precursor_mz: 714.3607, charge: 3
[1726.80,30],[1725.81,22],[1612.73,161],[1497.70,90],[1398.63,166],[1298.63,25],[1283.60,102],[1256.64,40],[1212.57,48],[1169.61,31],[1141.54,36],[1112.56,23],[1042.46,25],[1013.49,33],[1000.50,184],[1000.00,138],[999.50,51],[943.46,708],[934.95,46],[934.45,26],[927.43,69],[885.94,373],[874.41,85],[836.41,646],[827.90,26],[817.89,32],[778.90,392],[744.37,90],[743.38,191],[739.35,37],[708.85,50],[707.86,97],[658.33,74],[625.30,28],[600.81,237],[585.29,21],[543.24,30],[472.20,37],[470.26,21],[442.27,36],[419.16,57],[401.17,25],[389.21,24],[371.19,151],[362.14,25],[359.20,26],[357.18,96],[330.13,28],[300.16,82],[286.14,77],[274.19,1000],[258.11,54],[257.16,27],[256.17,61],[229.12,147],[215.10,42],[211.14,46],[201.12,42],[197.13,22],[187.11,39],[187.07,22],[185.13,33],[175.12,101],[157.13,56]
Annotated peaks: y2 (274.19), y17^2+ (943.46), y15^2+ (836.41), y14^2+ (778.90), y16^2+ (885.94), y10^2+ (600.81), y13^2+ (743.38), y18^2+ isotope (1000.50), b4 (371.19), ID internal (229.12), y18^2+ (1000.00), y1 (175.12), y12^2+ (707.86), VDAA internal (357.18), y7 (874.41), AID internal (300.16), VDA internal (286.14), y11^2+ (658.33), b3 (256.17), AI-28 internal (157.13), DAA internal (258.11), y17-17^2+ (934.95), DV internal (215.10), ID-28 internal (201.12), DV-28 internal (187.11), a5 (442.27), y8-17 (1013.49), AI internal (185.13), DVD internal (330.13), y2-17 (257.16), b18^2+ (934.45), y15-17^2+ (827.90), y11-17 (1298.63), DVDA internal (401.17), y3 (389.21), y9-17 (1112.56), PV internal (197.13), DA internal (187.07), b5 (470.26), b6 (585.29)
Putative IDs:
- AAIDVDAAVDAVRPVC[Carbamidomethyl]EDVR | 99%
Modified residues: carbamidomethylation on C16 | Elemental formula: C89H149N27O32S | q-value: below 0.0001 | Protein match: Histidinol dehydrogenase (hisD, Q0RFU6) | Protein's organism: Frankia alni | Neutral mass: 2140.060 Da | Order not shown by the fragments: A11-R13, P14-E17

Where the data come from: Sample organism: Frankia alni ACN14a. Proteins briefly run into SDS-PAGE, excised as a single band, trypsin-digested; peptides analysed by nanoLC-MS/MS on a Q Exactive HF. Sample conditions: strain: ACN14a. Peptides were generated by digestion with trypsin.